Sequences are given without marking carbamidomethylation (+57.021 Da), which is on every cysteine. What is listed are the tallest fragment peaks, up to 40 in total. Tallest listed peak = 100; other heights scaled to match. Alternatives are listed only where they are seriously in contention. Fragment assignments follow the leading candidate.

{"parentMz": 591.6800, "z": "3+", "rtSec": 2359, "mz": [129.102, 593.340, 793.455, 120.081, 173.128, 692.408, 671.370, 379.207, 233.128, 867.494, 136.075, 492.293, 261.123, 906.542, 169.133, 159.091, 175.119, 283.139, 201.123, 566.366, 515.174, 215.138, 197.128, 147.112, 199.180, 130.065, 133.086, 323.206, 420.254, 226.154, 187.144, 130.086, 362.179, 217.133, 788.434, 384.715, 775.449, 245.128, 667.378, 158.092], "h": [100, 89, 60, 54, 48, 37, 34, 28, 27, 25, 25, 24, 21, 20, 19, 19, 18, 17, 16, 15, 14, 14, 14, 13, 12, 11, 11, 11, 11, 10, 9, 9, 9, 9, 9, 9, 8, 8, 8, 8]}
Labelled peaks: 175.119 is y1, 379.207 is y3, 492.293 is y4, 593.340 is y5, 692.408 is y6, 793.455 is y7, 906.542 is y8, 201.123 is b2, 671.370 is b7, 384.715 is b8^2, 867.494 is b9, 158.092 is y1-NH3, 362.179 is y3-NH3, 775.449 is y7-H2O, 173.128 is a2, 169.133 is int. PV-CO, 187.144 is int. LT-CO, 197.128 is int. PV, 215.138 is int. LT, 226.154 is int. KP, 120.081 is immonium F
Suggested sequence: SLKPTSGPVLTVTLFGR
Probability correct: 0.99
Mods: none; Formula: C81H137N21O23; Mass error: -0.8 ppm; Share of listed intensity explained: 61%; Protein: Pantetheinase (VNN1, O95497); Position in protein: 462-478; Species: Homo sapiens

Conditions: This sample is of Homo sapiens origin. Conditions of this sample: material: urine; clinical group: healthy; extract: protein fraction (ultrafiltration retentate, digested); fraction: fraction 6; method: LC-MS/MS, Q Exactive. Method used for fragmentation: HCD.